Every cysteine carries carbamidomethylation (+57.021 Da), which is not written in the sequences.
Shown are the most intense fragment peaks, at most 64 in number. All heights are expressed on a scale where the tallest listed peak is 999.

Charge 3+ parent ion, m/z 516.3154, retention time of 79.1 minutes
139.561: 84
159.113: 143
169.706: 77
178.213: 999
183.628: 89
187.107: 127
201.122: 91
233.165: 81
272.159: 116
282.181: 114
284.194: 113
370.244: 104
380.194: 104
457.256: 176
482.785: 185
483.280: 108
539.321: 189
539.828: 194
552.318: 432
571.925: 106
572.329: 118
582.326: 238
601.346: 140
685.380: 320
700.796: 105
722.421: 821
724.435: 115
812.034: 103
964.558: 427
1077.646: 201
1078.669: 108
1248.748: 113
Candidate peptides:
#1 VSIAVIK[GG]GLTYLR: very high, 99%
Mods: a diglycine remnant of ubiquitin on K7
Chemical formula: C71H123N19O19
Precursor mass error: +0.1 ppm
Share of listed intensity explained: 51%
Cleavages seen: 6 of 12
Protein: Dual specificity mitogen-activated protein kinase kinase 1 (MAP2K1, Q02750)
Protein positions: 169-181
Species: Homo sapiens
Precursor neutral mass: 1545.924 Da
Residues the ladder does not order: I3-V5, G8-L9, T10-R13
Peaks accounted for: 159.11 -> a2, 187.11 -> b2, 201.12 -> internal SI, 272.16 -> internal SIA, 282.18 -> b3-H2O, 482.79 -> y7^2+, 539.32 -> y8^2+, 539.83 -> b10-H2O^2+, 552.32 -> y4, 722.42 -> y6, 724.44 -> y12^2+, 964.56 -> y7, 1077.65 -> y8, 1078.67 -> b10-H2O

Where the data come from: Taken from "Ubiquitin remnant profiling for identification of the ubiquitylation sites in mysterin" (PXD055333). Sampled organism(s): Homo sapiens. HEK293T lysates trypsin-digested; K-ε-GG ubiquitin remnant peptides enriched (PTMScan kit); EASY-nLC 1200 C18 120-min gradient; Orbitrap Fusion Lumos DDA, HCD 30%. Sample details: strain: HEK293T; material: cells; genotype: mysterin wild type overexpression; extract: K-ε-GG ubiquitin remnant peptide enrichment. The proteins had been digested by trypsin. Which instrument and fragmentation? Orbitrap Fusion Lumos and HCD.